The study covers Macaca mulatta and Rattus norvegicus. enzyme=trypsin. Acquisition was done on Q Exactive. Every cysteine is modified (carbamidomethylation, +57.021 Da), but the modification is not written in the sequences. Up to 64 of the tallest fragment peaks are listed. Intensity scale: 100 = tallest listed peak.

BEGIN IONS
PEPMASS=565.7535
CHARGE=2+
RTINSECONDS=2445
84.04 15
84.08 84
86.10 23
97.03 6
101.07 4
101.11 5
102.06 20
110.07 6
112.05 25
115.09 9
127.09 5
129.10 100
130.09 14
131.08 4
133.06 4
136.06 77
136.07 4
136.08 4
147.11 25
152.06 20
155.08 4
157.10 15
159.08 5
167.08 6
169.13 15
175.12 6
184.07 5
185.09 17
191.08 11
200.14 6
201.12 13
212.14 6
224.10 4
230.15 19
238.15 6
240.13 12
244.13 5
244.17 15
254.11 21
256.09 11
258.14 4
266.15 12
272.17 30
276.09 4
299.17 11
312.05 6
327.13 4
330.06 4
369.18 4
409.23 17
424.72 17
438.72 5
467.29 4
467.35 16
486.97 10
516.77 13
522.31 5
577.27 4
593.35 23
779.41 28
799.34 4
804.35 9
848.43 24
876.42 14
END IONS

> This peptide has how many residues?
10 amino acid residues.

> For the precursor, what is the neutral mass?
1129.492 Da, i.e. (m/z − 1.00728) × 2.

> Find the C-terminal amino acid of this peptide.
R, arginine.

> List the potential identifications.
1. SPS(ph)GEALHPR	confident, 99%

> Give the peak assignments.
- 272.17: y2
- 779.41: y7
- 848.43: y8-H3PO4
- 86.10: L/I immonium
- 593.35: y5
- 254.11: b3-H3PO4
- 102.06: E immonium
- 185.09: b2
- 424.72: y8-H3PO4^2
- 409.23: y3
- 157.10: a2
- 84.04: E-H2O immonium
- 516.77: p-H3PO4^2
- 167.08: b2-H2O
- 175.12: y1
- 110.07: H immonium
- 522.31: y4

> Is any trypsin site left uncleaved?
No missed sites.

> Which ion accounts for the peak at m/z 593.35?
m/z 593.35 is identified as y5, representing the last 5 residues (ALHPR), charge 1+.

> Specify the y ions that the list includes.
y1, y2, y3, y4, y5 and y7.